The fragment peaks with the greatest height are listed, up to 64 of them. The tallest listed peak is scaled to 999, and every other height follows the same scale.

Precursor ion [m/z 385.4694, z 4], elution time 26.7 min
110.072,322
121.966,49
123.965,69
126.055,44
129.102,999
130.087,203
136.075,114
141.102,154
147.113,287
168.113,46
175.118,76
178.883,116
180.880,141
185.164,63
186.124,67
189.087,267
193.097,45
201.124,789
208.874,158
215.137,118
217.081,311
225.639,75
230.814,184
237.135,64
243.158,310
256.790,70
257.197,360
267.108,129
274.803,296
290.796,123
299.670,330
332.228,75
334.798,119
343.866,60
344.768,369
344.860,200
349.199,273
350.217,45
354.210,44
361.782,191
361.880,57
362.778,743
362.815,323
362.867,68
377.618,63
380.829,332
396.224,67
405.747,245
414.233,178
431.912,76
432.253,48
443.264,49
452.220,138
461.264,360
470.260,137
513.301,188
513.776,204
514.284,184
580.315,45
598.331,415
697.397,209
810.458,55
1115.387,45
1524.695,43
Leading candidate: DIKGVSEIVHEGKK 99%
PTMs: none; Monoisotopic mass: 1537.8464 Da; Error: +1.4 ppm; Intensity explained: 49%; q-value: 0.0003; Species: Rattus norvegicus; Observed mass: 1537.848 Da; Stretches of unproven order: D1-G4, G12-K13
Peak labels: immonium H 110.072 | y1-H2O 129.102 | y1-NH3 130.087 | y1 147.113 | a2 201.124 | y2-H2O 257.197 | y5(2+) 299.670 | y3 332.228 | y6(2+) 349.199 | IVH internal 350.217 | b4-H2O 396.224 | y7(2+) 405.747 | b4 414.233 | y4-H2O 443.264 | HEGK internal 452.220 | y4 461.264 | y8(2+) 470.260 | b5 513.301 | y9(2+) 513.776 | y5-H2O 580.315 | y5 598.331 | y6 697.397

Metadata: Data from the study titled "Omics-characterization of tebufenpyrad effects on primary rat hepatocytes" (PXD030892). The sample analysed here came from Rattus norvegicus. The study examines how the pesticide and mitochondrial complex I inhibitor tebufenpyrad affects liver cells using proteomics. Primary rat hepatocytes were exposed for 24 hours to tebufenpyrad or a DMSO solvent control in triplicate, and both cell lysates and culture media (secretome) were analysed. Recorded for this sample: treatment: vehicle (DMSO); dose: 0 µM (1% DMSO); time: 24 h. Proteins were cut into peptides with trypsin. Tandem mass spectra were obtained on Q Exactive.